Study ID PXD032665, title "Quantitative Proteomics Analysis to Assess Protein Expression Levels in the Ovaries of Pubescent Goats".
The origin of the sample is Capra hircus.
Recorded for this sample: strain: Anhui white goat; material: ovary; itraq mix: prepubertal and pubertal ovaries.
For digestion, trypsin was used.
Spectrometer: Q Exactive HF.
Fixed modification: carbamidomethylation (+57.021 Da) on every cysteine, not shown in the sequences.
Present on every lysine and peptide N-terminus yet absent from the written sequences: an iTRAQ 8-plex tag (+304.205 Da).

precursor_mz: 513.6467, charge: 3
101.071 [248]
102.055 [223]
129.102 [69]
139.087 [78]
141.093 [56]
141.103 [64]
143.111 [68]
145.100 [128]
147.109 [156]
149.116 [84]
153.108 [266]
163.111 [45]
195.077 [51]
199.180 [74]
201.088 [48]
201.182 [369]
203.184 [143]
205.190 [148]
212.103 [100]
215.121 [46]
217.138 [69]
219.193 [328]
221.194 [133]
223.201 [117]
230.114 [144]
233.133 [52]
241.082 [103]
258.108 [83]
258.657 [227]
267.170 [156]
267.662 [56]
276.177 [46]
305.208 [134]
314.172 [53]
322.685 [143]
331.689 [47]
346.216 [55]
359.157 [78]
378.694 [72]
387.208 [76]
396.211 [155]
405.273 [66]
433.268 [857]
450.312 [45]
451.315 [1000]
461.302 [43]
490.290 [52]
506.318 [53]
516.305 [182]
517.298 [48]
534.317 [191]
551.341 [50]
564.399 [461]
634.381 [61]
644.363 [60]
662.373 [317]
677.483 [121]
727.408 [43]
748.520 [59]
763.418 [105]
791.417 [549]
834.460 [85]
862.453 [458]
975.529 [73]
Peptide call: QTQEALIK
Confidence in the match: almost certain
Modifications: only the fixed ones
Calculated monoisotopic mass: 1537.9289 Da
Mass error: -6.9 ppm
Matched intensity: 58%
Bond coverage: 7 of 7
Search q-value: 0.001
Neutral mass: 1537.918 Da
Residues whose order the peaks leave open: none
Fragment ions: 451.315 -> y1, 433.268 -> b1, 791.417 -> b4, 564.399 -> y2, 862.453 -> b5, 662.373 -> b3, 101.071 -> imm(Q), 102.055 -> imm(E), 534.317 -> b2, 516.305 -> b2-H2O, 230.114 -> int. TQ, 677.483 -> y3, 763.418 -> a4, 212.103 -> int. TQ-H2O, 834.460 -> a5, 258.108 -> int. QE, 359.157 -> int. TQE, 975.529 -> b6, 405.273 -> a1, 634.381 -> a3, 644.363 -> b3-H2O, 748.520 -> y4, 314.172 -> int. EAL, 506.318 -> a2, 201.088 -> int. EA